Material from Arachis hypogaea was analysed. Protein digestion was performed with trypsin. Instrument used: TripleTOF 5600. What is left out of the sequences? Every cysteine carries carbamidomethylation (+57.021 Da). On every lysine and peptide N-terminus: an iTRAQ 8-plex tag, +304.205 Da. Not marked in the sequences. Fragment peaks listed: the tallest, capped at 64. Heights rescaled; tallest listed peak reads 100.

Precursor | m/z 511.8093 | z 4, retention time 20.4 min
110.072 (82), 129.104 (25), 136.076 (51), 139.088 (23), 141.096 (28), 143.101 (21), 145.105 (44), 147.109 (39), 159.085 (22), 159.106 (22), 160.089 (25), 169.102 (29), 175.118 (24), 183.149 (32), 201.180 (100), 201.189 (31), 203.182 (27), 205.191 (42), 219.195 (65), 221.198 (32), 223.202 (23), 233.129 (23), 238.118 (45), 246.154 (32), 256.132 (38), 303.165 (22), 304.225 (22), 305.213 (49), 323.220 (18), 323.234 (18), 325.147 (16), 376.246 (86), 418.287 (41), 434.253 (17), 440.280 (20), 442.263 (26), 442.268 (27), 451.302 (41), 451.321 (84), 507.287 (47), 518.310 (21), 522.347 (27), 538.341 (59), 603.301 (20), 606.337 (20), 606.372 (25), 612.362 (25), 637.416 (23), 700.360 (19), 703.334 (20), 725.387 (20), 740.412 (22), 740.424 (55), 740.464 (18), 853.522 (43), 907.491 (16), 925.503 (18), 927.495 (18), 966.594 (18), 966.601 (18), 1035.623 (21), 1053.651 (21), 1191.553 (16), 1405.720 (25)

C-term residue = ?
Lysine, i.e. K.

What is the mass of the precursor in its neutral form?
By the relation M = (m/z − 1.00728) × 4, M is 2043.208 Da.

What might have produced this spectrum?
HAVQLLSPASVVSK - very high

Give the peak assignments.
- 110.072: imm(H)
- 238.118: int SPA-18
- 256.132: int SPA
- 305.213: cleaved tag
- 442.263: int QLLS
- 442.268: b1
- 451.321: y1
- 518.310: b7-18^2
- 538.341: y2
- 612.362: b3
- 637.416: y3
- 740.424: b4
- 853.522: b5
- 966.601: b6
- 1035.623: b7-18
- 1053.651: b7

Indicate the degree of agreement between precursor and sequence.
The calculated m/z is 511.8148, so the error is -10.8 ppm.

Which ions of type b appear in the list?
b1, b3, b4, b5, b6 and b7.

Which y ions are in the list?
y1, y2 and y3.

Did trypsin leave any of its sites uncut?
None present.